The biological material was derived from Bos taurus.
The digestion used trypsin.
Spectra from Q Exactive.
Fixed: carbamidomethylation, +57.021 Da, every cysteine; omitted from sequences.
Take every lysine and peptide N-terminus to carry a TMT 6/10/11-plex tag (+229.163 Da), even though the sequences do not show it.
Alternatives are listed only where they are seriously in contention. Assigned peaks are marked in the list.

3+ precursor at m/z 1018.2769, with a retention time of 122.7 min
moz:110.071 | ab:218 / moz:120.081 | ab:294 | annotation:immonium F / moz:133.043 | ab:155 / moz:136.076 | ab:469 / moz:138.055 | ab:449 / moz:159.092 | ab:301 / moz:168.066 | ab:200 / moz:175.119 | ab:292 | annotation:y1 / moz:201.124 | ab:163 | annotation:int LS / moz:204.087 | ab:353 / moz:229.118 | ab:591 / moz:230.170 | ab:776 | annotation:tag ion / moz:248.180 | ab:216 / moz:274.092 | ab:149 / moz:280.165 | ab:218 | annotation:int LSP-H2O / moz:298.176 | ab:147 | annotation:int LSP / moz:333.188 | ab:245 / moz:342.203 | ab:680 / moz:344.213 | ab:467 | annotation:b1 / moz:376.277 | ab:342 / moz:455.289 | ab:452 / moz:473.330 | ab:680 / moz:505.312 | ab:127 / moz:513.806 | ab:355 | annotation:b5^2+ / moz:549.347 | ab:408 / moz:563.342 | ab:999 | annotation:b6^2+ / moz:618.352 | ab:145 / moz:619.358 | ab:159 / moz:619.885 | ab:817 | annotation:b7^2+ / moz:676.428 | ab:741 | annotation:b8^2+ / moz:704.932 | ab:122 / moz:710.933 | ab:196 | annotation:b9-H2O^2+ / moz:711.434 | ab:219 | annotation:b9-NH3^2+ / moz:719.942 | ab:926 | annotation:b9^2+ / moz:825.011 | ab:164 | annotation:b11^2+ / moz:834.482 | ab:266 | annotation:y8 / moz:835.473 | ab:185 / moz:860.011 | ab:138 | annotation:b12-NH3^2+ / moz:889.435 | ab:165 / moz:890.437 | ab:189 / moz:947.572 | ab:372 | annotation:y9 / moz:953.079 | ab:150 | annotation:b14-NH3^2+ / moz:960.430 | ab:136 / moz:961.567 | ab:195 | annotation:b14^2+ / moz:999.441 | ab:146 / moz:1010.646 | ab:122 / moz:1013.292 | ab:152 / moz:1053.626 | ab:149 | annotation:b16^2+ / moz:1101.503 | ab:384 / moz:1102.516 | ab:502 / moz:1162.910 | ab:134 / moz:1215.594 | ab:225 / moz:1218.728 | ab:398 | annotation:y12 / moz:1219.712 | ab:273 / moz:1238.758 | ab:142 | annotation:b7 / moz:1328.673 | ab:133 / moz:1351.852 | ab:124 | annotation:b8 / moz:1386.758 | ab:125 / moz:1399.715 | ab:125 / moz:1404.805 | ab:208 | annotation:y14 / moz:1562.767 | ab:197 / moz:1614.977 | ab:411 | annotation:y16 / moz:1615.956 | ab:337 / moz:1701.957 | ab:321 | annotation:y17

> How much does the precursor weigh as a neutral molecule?
In daltons, 3051.809, from (m/z − 1.00728) × 3.

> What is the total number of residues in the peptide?
Number of residues: 25.

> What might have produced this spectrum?
NPNKNVILSPLSVSIALAFLSLGAR
Posterior probability: 99%

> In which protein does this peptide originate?
Serpin A3-1 (SERPINA3-1, Q9TTE1), residues 62 to 86; the same sequence is also encoded elsewhere (other genes: 2).